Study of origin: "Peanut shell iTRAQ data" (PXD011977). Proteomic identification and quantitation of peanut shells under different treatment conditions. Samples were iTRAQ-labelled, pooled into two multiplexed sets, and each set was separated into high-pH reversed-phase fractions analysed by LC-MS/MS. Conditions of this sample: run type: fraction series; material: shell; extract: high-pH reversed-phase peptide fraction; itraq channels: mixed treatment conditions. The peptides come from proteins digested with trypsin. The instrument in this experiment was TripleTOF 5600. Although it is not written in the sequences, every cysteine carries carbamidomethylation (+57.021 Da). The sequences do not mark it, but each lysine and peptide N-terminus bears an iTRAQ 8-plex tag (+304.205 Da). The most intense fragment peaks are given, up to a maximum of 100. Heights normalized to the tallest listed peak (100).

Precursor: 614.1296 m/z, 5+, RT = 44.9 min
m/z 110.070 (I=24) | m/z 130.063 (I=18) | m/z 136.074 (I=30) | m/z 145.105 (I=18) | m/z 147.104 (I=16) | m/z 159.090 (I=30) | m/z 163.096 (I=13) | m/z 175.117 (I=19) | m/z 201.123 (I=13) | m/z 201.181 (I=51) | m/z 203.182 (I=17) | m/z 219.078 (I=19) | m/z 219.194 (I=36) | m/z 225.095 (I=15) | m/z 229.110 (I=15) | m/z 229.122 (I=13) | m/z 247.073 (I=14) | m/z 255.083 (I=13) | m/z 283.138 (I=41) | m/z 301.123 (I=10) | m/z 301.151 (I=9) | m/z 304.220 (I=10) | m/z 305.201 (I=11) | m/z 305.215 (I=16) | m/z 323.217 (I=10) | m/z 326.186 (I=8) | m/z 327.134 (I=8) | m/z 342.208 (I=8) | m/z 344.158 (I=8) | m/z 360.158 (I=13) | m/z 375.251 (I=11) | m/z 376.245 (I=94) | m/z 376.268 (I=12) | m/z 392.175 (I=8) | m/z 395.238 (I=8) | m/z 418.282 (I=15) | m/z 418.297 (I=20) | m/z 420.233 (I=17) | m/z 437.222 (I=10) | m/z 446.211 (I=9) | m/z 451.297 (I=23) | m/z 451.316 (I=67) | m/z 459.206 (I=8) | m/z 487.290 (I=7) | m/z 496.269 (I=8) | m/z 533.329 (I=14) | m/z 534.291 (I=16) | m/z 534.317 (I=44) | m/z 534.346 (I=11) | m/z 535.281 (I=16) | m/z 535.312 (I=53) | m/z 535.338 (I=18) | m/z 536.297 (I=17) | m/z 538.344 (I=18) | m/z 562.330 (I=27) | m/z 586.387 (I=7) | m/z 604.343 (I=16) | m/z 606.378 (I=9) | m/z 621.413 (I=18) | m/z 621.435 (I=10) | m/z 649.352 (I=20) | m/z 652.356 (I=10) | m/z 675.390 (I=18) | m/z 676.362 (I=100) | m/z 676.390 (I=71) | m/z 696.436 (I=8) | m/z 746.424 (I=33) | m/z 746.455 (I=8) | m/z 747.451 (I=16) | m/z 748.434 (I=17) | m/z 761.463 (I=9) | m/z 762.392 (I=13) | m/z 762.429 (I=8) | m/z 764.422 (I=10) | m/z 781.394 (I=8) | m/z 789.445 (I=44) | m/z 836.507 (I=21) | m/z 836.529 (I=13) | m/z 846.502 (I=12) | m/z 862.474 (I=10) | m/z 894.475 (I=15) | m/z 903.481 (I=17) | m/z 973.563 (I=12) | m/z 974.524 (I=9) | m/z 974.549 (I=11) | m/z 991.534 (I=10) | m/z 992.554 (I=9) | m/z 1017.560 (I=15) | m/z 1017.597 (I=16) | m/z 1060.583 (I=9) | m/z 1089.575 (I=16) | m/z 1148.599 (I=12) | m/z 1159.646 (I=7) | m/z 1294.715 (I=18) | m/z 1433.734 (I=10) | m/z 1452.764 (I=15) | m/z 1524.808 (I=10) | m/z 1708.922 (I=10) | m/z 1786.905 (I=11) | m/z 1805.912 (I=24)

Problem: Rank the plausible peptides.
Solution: AWNIIDMIPGQATGAYSHSQGIK [99%]

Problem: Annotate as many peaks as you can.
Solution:
110.07  imm. H
136.07  imm. Y
159.09  imm. W
283.14  int(PGQ)
301.15  int(QAT)
360.16  int(IDM)
375.25  y4++
376.25  b1+
451.32  y1+
487.29  y6++
562.33  b2+
621.41  y3+
676.36  b3+
762.39  y12++
789.45  b4+
836.51  y5+
894.48  y15-H2O++
903.48  y15++
973.56  y6+
1017.56  b6+
1060.58  y7+
1148.60  b7+
1294.72  y9+
1452.76  y11+
1708.92  y14+
1805.91  y15+

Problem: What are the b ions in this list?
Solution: b1, b2, b3, b4, b6 and b7.